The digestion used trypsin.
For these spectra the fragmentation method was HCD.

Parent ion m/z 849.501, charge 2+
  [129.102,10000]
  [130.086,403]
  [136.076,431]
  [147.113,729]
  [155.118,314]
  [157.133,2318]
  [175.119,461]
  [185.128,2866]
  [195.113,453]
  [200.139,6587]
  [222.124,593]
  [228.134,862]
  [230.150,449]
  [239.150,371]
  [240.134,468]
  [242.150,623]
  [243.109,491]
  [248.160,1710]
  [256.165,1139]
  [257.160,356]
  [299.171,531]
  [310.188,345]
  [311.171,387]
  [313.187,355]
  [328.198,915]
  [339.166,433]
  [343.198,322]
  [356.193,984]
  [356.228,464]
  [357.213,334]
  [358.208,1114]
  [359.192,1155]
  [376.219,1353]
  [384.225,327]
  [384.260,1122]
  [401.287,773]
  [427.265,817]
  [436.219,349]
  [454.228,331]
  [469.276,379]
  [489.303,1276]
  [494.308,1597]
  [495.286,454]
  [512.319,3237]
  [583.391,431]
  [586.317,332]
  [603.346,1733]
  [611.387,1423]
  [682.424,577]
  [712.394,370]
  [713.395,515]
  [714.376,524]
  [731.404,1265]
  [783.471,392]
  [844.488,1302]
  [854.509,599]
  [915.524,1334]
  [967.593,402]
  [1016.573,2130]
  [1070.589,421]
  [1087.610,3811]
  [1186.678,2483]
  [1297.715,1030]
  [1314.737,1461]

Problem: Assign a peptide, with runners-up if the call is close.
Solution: ALAKQVATALQNLQTK [99%]

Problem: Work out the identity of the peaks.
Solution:
129.102,y1-H2O
200.139,int. AK
1087.610,y10
512.319,b5
185.128,b2
1186.678,y11
157.133,a2
1016.573,y9
603.346,y5
248.160,y2
494.308,b5-H2O
1314.737,y12
611.387,b6
376.219,y3
915.524,y8
844.488,y7
489.303,y4
731.404,y6
359.192,y3-NH3
256.165,b3
384.260,b4
358.208,y3-H2O
1297.715,y12-NH3
356.193,int. LQN
328.198,int. AKQ
228.134,int. QV
427.265,int. AKQV
147.113,y1
242.150,int. LQ
854.509,b9
682.424,b7
299.171,int. QVA
714.376,y6-NH3
713.395,y6-H2O
243.109,int. QN
356.228,int. KQV
230.150,y2-H2O
583.391,a6
1070.589,y10-NH3
130.086,y1-NH3
967.593,b10
783.471,b8
469.276,int. LQNL
257.160,int. KQ
313.187,int. ALQ
357.213,int. ATAL
586.317,y5-NH3
343.198,int. LQT

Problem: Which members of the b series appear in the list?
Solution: b2, b3, b4, b5, b6, b7, b8, b9 and b10.